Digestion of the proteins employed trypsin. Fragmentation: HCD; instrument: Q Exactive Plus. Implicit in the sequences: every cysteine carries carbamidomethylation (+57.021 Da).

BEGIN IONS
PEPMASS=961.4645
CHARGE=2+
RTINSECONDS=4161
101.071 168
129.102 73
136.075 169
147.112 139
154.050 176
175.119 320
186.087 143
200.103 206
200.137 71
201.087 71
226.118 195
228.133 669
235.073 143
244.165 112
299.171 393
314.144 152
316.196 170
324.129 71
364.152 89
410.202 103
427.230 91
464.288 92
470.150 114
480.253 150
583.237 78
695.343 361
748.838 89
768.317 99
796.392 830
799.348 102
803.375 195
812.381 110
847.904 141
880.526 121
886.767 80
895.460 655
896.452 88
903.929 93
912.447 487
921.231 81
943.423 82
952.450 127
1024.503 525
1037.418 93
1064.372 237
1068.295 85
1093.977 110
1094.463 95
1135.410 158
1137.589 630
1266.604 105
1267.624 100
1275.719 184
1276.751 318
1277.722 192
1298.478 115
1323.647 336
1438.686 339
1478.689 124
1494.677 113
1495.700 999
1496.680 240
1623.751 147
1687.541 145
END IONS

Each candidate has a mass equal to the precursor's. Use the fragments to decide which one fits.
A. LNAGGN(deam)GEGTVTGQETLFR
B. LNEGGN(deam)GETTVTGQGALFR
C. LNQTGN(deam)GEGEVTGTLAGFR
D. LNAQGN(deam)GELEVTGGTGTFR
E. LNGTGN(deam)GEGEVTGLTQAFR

Choose D, LNAQGN(deam)GELEVTGGTGTFR. Matched b and y ion counts: 6 for A, 3 for B, 3 for C, 16 for D and 3 for E.

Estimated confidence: confident, 99%
Fragment matches:
| m/z | ion |
|---|---|
| 175.12 | y1+ |
| 480.25 | y4+ |
| 695.34 | y7+ |
| 796.39 | y8+ |
| 895.46 | y9+ |
| 1024.50 | y10+ |
| 1137.59 | y11+ |
| 1323.65 | y13+ |
| 1438.69 | y14+ |
| 1495.70 | y15+ |
| 1623.75 | y16+ |
| 812.38 | y16++ |
| 847.90 | y17++ |
| 228.13 | b2+ |
| 299.17 | b3+ |
| 427.23 | b4+ |
| 1478.69 | y15-NH3+ |
| 803.38 | y16-H2O++ |
| 410.20 | b4-NH3+ |
| 768.32 | b8-NH3+ |
| 1266.60 | b13-H2O+ |
| 200.14 | a2+ |
| 952.45 | precursor-H2O++ |
| 186.09 | NA internal |
| 200.10 | AQ internal |
| 314.14 | NAQ internal |
| 101.07 | immonium Q |